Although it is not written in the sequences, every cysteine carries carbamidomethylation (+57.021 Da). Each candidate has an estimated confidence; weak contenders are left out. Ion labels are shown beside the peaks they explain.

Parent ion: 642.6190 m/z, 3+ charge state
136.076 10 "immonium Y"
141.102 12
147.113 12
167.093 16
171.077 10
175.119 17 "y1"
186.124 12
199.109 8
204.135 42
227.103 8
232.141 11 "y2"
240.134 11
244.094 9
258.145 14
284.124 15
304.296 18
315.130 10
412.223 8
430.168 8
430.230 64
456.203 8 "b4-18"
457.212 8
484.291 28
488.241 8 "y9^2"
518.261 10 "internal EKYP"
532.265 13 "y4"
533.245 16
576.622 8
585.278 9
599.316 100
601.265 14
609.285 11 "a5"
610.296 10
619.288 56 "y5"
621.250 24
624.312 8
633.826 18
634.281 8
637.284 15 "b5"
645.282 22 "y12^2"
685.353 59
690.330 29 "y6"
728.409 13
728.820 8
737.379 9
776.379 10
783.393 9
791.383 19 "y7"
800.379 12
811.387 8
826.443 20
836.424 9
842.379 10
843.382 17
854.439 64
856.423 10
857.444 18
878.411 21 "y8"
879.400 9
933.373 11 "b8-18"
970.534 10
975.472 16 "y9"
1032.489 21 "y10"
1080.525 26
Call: ESEKYPCGPSTASYHGR, confident, 99%
Modified residues: only the fixed ones
Chemical formula: C81H120N24O29S
Precursor mass error: -1.1 ppm
Cleavages seen: 10 of 16
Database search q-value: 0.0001
Source protein: Chitinase-like protein CLP1 (TGGT1_293770, A0A125YKR7)
Neutral mass: 1924.835 Da
Order not shown by the fragments: E1-Y5, P6-C7, Y14-H15
Another precursor seems to contribute: RLVDDPSAPEGK, charge 2, m/z 642.33; its peaks: y1 at 147.11, y2 at 204.14, y4 at 430.23, b4 at 484.29, b5 at 599.32, y7 at 685.35, y8 at 800.38, b8 at 854.44

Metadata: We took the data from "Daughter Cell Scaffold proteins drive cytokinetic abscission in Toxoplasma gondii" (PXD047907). The biological source of the sample is Toxoplasma gondii GT1. The proteins underwent trypsin digestion. Instrument: Q Exactive.